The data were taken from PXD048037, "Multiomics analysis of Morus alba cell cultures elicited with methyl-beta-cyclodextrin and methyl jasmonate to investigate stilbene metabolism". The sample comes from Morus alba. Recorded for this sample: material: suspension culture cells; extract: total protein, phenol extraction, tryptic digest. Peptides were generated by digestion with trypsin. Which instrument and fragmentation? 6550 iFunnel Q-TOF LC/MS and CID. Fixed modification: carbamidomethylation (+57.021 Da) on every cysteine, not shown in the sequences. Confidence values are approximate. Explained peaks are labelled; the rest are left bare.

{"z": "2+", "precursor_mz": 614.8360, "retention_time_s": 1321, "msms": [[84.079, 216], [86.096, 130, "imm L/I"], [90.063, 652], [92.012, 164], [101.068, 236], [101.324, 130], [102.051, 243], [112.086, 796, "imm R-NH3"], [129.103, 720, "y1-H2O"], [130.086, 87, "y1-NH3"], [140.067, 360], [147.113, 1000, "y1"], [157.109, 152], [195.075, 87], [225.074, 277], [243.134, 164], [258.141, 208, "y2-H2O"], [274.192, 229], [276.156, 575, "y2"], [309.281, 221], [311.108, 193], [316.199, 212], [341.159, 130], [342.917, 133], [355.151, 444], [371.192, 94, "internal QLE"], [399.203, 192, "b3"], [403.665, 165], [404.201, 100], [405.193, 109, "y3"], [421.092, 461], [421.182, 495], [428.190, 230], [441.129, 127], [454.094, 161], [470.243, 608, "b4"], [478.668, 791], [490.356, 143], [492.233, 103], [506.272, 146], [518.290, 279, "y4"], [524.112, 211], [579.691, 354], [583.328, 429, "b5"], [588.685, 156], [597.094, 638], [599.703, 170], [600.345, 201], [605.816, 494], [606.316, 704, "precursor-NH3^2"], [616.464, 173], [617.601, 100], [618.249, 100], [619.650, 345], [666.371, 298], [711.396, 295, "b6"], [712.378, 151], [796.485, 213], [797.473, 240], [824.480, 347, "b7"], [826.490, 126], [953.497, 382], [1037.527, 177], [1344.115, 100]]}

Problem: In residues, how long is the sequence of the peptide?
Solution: Number of residues: 10.

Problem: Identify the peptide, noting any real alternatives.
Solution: RQNAIQLEEK (near certain, 99%)

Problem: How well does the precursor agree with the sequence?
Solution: That is an error of +0.2 ppm, since the calculated m/z is 614.8359.

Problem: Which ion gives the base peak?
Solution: What appears at m/z 147.113 is y1, namely the last residue (K), charge 1+.

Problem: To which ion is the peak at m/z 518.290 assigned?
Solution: For m/z 518.290, the assignment is y4: the last 4 residues (LEEK), charge 1+.

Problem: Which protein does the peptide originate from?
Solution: Clathrin light chain (L484_012108, W9RNL7, Morus notabilis), residues 131 to 140.